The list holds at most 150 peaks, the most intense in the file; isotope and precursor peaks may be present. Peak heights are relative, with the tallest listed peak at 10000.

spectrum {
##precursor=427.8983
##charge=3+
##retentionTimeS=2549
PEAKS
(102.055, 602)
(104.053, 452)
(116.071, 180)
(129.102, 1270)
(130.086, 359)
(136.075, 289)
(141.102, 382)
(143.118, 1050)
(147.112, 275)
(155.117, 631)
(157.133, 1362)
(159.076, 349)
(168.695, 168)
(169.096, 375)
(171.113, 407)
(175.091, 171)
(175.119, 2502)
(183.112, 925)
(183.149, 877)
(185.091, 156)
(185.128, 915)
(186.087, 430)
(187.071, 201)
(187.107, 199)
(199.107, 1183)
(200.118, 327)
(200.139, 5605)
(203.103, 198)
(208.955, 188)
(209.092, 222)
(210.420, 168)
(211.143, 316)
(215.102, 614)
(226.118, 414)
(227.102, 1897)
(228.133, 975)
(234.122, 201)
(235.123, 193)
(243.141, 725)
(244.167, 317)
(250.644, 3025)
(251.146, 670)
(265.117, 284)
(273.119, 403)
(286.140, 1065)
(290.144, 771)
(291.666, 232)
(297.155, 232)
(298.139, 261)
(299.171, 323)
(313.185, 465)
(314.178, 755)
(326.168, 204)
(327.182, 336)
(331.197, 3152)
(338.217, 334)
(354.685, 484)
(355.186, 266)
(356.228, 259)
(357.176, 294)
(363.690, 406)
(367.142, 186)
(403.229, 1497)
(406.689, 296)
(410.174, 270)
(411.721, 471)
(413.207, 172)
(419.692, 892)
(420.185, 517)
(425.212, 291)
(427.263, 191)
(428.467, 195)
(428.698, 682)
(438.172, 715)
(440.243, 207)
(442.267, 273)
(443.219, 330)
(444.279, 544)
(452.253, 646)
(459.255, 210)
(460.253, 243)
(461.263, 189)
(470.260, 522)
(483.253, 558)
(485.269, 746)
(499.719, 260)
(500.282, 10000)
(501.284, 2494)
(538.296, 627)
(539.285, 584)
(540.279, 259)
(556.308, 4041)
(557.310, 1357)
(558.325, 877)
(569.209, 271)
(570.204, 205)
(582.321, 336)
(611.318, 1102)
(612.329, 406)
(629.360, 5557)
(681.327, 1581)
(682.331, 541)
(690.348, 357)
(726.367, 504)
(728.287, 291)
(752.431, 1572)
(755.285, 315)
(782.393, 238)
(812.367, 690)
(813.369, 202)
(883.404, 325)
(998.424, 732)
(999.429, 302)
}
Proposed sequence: NKLEAPEPIDR
Certainty: 99%
PTMs: none; Formula: C55H92N16O19; Intensity explained: 40%; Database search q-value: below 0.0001; Taxon: Bacillus atrophaeus
Annotation: 102.055 = immonium E; 175.119 = y1; 226.118 = b2-NH3; 243.141 = b2; 250.644 = y4^2+; 251.146 = y4^2+ isotope; 273.119 = y2-NH3; 290.144 = y2; 298.139 = int. EAP; 326.168 = int. PID; 327.182 = b6^2+; 338.217 = b3-H2O; 354.685 = y6-H2O^2+; 355.186 = y6-H2O^2+ isotope; 356.228 = b3; 363.690 = y6^2+; 403.229 = y3; 442.267 = int. KLEA; 483.253 = y4-NH3; 485.269 = b4; 500.282 = y4; 501.284 = y4 isotope; 538.296 = b5-H2O; 539.285 = b5-NH3; 556.308 = b5; 557.310 = b5 isotope; 611.318 = y5-H2O; 726.367 = y6; 782.393 = b7
Apparently also in the isolation window: NIANLPSK (2+), giving 147.112 = y1; 228.133 = b2; 299.171 = b3; 331.197 = y3; 444.279 = y4; 558.325 = y5; 629.360 = y6

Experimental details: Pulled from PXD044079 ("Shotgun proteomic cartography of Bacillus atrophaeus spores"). The sample under study is from Bacillus atrophaeus ATCC 9372. Sample details: strain: ATCC 9372; material: spores; extract: SDS-PAGE single band, trypsin digest. The protease here was trypsin. Mass spectrometer: Q Exactive HF.